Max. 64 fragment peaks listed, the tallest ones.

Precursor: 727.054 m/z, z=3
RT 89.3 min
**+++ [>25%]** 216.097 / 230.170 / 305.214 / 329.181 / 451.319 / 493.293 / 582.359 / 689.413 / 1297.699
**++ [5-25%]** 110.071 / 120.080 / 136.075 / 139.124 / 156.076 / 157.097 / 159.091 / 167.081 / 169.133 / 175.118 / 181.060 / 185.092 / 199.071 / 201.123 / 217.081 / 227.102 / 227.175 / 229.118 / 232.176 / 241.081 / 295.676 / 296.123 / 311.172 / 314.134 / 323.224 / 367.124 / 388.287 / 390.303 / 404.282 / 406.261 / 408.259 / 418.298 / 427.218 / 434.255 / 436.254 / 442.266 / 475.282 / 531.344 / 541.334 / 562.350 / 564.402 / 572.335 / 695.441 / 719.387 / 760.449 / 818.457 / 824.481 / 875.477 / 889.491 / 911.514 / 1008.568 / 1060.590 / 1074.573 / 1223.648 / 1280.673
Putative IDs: {"SQLIVVEEGSEPSELMK[+304.2071]": 0.99}
Mods: a TMTpro tag on K17
Share of listed intensity explained: 39%
Backbone bonds with an ion: 10 of 16
Organism: Mus musculus
Stretches of unproven order: S1-Q2, V6-E11
Fragment matches:
| m/z | ion |
|---|---|
| 451.319 | y1 |
| 582.359 | y2 |
| 695.441 | y3 |
| 824.481 | y4 |
| 911.514 | y5 |
| 1008.568 | y6 |
| 216.097 | b2 |
| 329.181 | b3 |
| 442.266 | b4 |
| 541.334 | b5 |
| 199.071 | b2-NH3 |
| 311.172 | b3-H2O |
| 296.123 | internal SEP-H2O |
| 314.134 | internal SEP |
| 427.218 | internal PSEL |
| 305.214 | intact tag |

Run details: Organism: Mus musculus. Peptides were generated by digestion with trypsin. Recorded on Orbitrap Fusion Lumos.